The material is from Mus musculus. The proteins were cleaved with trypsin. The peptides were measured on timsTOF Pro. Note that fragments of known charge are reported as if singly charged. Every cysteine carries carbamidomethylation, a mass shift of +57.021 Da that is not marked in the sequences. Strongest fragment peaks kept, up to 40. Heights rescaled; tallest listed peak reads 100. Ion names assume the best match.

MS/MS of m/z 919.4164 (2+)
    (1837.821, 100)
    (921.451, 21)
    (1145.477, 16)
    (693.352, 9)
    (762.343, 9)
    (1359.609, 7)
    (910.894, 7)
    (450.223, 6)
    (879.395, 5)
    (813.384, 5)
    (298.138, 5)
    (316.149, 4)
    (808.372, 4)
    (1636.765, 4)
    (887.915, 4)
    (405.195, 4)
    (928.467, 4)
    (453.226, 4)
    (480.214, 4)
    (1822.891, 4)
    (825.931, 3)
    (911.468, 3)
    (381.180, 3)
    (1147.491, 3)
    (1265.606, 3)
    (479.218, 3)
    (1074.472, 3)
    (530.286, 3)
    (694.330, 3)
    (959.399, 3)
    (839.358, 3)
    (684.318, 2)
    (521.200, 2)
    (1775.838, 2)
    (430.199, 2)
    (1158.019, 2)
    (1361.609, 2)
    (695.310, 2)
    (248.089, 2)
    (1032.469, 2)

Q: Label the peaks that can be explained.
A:
450.223	y_4
684.318	y_6 +YA
959.399	y_8 +M[Oxidation]Q
480.214	y_8(2+)
1145.477	y_10 +DA
1359.609	y_11 +K[hydroxyisobutyryl]
316.149	b_3 +DSL
479.218	b_4 +Y
693.352	b_5 +K[hydroxyisobutyryl]
808.372	b_6 +D
879.395	b_7 +A
298.138	b_3-18
910.894	precursor-17(2+)
1837.821	precursor

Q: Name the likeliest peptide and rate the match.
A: DSLYK[hydroxyisobutyryl]DAM[Oxidation]QYASESK
Confidence in the match: highly likely, 90%

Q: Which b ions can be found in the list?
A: b3, b4, b5, b6 and b7.